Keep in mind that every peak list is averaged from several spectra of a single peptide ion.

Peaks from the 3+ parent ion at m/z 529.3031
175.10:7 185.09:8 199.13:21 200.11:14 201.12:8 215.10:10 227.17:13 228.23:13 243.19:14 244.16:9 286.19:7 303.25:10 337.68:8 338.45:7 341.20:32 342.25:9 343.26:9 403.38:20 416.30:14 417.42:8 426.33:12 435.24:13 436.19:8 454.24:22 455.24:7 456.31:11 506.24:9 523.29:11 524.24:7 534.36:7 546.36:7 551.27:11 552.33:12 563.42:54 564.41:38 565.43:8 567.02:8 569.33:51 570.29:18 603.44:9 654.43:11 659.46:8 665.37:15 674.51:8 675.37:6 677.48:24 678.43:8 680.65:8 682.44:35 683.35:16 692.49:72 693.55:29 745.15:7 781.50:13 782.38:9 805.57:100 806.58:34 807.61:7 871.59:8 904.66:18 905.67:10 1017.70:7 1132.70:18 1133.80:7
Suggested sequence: PENIDLVLEFLRK, probability 0.99
Mods: none | Molecular formula: C73H120N18O21 | Intensity explained: 68% | Bond coverage: 11 of 12 | Order not shown by the fragments: R12-K13
Explained peaks: 303.25 -> y2, 416.30 -> y3, 563.42 -> y4, 692.49 -> y5, 805.57 -> y6, 403.38 -> y6++, 904.66 -> y7, 1017.70 -> y8, 1132.70 -> y9, 567.02 -> y9++, 680.65 -> y11++, 745.15 -> y12++, 227.17 -> b2, 341.20 -> b3, 569.33 -> b5, 682.44 -> b6, 781.50 -> b7, 286.19 -> y2-NH3, 546.36 -> y4-NH3, 674.51 -> y5-H2O, 551.27 -> b5-H2O, 552.33 -> b5-NH3, 665.37 -> b6-NH3, 199.13 -> a2, 426.33 -> a4, 454.24 -> b4 or y11+++, 570.29 -> b5 isotope, 683.35 -> b6 isotope, 693.55 -> y5 isotope, 806.58 -> y6 isotope, 905.67 -> y7 isotope, 1133.80 -> y9 isotope

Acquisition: The sample analysed here came from Zea mays. The data were collected using HCD fragmentation. MS2 resolution: low (0.5 m/z tolerance).